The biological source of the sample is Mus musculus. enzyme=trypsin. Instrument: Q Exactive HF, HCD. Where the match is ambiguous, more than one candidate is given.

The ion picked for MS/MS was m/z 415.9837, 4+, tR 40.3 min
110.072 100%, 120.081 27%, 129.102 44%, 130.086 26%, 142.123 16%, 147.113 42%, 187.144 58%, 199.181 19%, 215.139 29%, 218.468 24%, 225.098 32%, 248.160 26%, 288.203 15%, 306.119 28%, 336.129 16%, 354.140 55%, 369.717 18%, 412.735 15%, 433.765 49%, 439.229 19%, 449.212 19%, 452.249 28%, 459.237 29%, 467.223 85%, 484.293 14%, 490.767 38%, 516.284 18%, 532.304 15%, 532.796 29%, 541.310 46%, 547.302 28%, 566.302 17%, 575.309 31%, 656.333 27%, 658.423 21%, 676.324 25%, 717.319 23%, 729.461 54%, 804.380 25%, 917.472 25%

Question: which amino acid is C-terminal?
It is lysine (K).

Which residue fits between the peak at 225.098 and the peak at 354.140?
A gap of 129.042 fits glutamate (E), residue mass 129.043.

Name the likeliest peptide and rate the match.
HSELINTHAELLRK
Chance of being right: 99%

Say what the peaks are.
{"110.072": "H immonium", "129.102": "y1-H2O", "130.086": "y1-NH3", "147.113": "y1", "225.098": "b2", "336.129": "b3-H2O", "354.140": "b3", "433.765": "y7++", "439.229": "a4", "449.212": "b4-H2O", "467.223": "b4", "484.293": "y8++", "532.304": "y9-H2O++", "532.796": "y9-NH3++", "541.310": "y9++", "658.423": "y5", "729.461": "y6"}

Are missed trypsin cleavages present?
Uncut after R13; total 1.

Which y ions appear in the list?
y1, y5, y6, y7, y8 and y9.

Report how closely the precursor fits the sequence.
The theoretical m/z is 415.9837, which gives an error of 0.0 ppm.

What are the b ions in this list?
b2, b3 and b4.